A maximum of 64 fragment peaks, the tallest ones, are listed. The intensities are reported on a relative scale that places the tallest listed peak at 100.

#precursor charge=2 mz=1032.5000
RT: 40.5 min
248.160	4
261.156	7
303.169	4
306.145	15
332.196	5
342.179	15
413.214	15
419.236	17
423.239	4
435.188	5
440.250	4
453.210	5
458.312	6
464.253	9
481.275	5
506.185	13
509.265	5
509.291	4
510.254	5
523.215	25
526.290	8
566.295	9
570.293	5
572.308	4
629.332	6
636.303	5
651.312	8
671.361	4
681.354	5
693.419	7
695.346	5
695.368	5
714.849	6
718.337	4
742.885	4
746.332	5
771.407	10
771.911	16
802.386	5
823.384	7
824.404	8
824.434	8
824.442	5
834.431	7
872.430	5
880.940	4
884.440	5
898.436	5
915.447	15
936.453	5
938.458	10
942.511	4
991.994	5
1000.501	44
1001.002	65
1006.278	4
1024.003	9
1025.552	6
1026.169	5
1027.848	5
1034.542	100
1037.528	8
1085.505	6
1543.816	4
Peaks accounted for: 261.156 y2, 306.145 b3, 332.196 internal ALF, 419.236 b4, 506.185 y4-NH3, 510.254 b9-H2O²⁺, 523.215 y4, 566.295 b5, 636.303 y5, 695.346 b6, 714.849 b12²⁺, 718.337 y6-NH3, 771.407 b13²⁺, 771.911 b13²⁺ isotope, 823.384 y13²⁺, 834.431 y7-CH4SO, 898.436 y7, 915.447 y15²⁺, 938.458 b8, 1000.501 precursor-CH4SO²⁺, 1001.002 precursor-CH4SO²⁺ isotope, 1024.003 precursor-NH3²⁺, 1037.528 b9
Peptide call: AYALFEKDVEYVIM(+15.99)DNK
How sure: 0.99
Other candidates: -
Modifications: oxidation on M14; Chemical formula: C94H142N20O30S; Calculated monoisotopic mass: 2062.9921 Da; Matched intensity: 48%; Protein: Protein translocase subunit SecA (secA, A0A444W406); Order not shown by the fragments: A1-Y2, K7-D8, Y11-V12, M14-D15, N16-K17

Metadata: Sample from Flavobacterium sp. F52. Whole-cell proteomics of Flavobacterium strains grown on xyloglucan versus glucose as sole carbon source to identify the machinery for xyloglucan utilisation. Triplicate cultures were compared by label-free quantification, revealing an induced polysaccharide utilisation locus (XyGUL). Recorded for this sample: material: whole cells; medium: minimal A medium with glucose. The proteins had been digested by trypsin. Acquisition was done on Orbitrap Fusion.